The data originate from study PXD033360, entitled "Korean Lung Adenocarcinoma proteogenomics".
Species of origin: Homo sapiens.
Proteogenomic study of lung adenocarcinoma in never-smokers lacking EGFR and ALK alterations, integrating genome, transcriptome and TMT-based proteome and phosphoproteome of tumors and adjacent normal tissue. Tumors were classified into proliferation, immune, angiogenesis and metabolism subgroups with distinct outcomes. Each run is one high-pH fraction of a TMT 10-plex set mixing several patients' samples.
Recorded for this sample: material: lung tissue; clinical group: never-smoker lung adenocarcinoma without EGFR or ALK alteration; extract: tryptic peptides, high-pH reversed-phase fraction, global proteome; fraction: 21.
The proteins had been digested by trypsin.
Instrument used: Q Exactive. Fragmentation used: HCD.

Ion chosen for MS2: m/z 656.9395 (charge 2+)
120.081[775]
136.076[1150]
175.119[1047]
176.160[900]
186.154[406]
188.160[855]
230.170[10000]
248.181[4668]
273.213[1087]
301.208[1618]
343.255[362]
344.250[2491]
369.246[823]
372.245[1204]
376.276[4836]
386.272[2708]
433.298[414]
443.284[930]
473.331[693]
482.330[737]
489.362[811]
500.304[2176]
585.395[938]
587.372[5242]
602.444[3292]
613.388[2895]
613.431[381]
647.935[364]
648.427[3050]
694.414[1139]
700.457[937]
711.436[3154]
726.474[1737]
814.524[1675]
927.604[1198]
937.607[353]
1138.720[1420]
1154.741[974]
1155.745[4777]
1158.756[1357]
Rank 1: (+229.16)-RLPDLIK(+229.16)
Match confidence: probable
Monoisotopic mass: 1311.8644 Da
Intensity explained: 44%
Bond coverage: 5 of 6
Protein match: Glutamine--fructose-6-phosphate aminotransferase [isomerizing] 1 (GFPT1, Q06210)
Location: 530-536
Protein's organism: Homo sapiens
What each peak is:
376.28  y1
489.36  y2
602.44  y3
814.52  y5
927.60  y6
386.27  b1
711.44  b4
937.61  b6
482.33  b2-17
694.41  b4-17
647.94  prec-18(2+)
648.43  prec-17(2+)
230.17  cleaved tag